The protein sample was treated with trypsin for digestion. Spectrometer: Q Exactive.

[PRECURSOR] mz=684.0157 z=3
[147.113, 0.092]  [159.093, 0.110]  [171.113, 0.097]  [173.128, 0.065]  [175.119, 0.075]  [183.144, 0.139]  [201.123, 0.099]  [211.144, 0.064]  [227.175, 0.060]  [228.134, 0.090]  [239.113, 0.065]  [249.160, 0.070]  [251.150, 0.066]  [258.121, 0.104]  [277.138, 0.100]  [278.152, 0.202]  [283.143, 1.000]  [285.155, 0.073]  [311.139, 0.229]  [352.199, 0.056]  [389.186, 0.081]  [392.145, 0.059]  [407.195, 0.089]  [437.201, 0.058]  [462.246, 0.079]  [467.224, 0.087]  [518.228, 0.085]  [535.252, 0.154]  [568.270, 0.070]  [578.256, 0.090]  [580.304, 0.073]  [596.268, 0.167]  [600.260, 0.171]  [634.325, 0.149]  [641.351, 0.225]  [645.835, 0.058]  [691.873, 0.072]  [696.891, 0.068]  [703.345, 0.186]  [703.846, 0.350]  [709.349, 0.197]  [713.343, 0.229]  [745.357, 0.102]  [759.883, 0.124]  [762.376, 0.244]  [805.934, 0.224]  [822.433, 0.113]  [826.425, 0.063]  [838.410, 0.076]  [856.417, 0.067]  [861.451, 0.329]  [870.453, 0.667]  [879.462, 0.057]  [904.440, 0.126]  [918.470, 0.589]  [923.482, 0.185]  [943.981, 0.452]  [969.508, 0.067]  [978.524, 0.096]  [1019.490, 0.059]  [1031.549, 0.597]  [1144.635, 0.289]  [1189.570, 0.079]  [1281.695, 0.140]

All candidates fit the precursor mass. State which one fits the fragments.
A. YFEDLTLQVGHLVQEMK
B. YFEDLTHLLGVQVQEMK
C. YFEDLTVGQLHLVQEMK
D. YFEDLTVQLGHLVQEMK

Answer: B (YFEDLTHLLGVQVQEMK).

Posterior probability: 99%
Identified fragments: 147.113 = y1, 171.113 = int LG, 227.175 = int LL, 228.134 = int VQ, 239.113 = int TH, 251.150 = int HL, 278.152 = y2, 283.143 = a2, 285.155 = int GVQ, 311.139 = b2, 352.199 = int LTH, 389.186 = y3-H2O, 392.145 = int FED, 407.195 = y3, 467.224 = int DLTH, 518.228 = y4-NH3, 535.252 = y4, 634.325 = y5, 641.351 = y11++, 691.873 = y12++, 745.357 = y6-NH3, 762.376 = y6, 805.934 = y14++, 822.433 = b14++, 861.451 = y7, 870.453 = y15++, 918.470 = y8, 943.981 = y16++, 1019.490 = b8, 1031.549 = y9, 1144.635 = y10, 1189.570 = b10, 1281.695 = y11